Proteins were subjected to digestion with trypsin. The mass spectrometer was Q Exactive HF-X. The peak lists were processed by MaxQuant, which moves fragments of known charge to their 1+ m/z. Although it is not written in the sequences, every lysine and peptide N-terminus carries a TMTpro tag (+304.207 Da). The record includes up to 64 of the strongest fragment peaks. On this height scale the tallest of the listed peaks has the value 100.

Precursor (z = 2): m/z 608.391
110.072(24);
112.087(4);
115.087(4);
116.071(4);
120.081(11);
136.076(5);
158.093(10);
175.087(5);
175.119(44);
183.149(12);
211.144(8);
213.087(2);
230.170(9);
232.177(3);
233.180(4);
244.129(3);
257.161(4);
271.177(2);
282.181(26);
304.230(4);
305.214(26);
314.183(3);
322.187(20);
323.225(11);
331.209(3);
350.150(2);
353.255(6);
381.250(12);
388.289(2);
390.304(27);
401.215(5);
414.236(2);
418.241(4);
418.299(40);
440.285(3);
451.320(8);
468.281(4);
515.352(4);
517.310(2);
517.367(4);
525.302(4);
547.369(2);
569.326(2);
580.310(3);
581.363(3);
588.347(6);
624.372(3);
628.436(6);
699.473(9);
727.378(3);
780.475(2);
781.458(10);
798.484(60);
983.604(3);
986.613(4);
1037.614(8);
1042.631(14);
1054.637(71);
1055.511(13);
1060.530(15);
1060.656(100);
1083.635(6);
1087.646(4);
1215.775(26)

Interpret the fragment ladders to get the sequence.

Precursor (2+) at m/z 608.391: neutral mass 1214.767 Da.

y ions in order from the C-terminus, measured from water plus a proton (19.018):
y1 175.119: +156.101 = R
y? 331.209: +156.090 = a gap that could be R, or G + V
y? 418.241: +87.032 = S
y? 517.310: +99.069 = V
y? 588.347: +71.037 = A
y? 798.484: +210.137 = a gap that could be L/I + P
Intact peptide (MH+) less the final y ion: 417.29 = L/I with the terminal +304.21

In the b series, reading runs from the N-terminus and begins at a proton (1.007):
b1 418.299: +417.292 = L/I with the terminal +304.21
b2 515.352: +97.053 = P
b3 628.436: +113.084 = L/I
b4 699.473: +71.037 = A

Result: LPLAVS[156.090 Da]R, incomplete where a mass is shown. Read L as L or I.

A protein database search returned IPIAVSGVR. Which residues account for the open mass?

The gap of 156.090 is GV, calculated 156.090.
Peptide mass: 1214.767 Da (calculated).

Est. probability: 0.99
Peaks accounted for: 175.119 = y1 | 331.209 = y3 | 418.241 = y4 | 517.310 = y5 | 588.347 = y6 | 798.484 = y8 | 418.299 = b1 | 515.352 = b2 | 628.436 = b3 | 699.473 = b4 | 158.093 = y1-NH3 | 257.161 = y2-NH3 | 314.183 = y3-NH3 | 401.215 = y4-NH3 | 780.475 = y8-H2O | 781.458 = y8-NH3 | 390.304 = a1 | 1215.775 = prec | 244.129 = internal-VSG | 282.181 = internal-PIA | 381.250 = internal-PIAV | 468.281 = internal-PIAVS | 525.302 = internal-PIAVSG | 112.087 = Imm-R-NH3 | 305.214 = intact tag